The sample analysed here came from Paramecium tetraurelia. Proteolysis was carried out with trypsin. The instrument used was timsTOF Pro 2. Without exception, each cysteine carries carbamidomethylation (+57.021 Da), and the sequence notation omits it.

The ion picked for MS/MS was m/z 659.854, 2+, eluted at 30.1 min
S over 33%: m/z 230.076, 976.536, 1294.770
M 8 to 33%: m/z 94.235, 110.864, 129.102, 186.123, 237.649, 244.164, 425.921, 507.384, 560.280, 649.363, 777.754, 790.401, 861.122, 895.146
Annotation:
ion	m/z
y1-H2O	129.10
internal-GK	186.12
b2	230.08
y2	244.16
y6	649.36
y9	976.54
Call: DNIEVVGYGKPK
Certainty: fairly high, 90%
Monoisotopic mass: 1317.6929 Da
Share of listed intensity explained: 49%
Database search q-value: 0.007
Observed mass: 1317.693 Da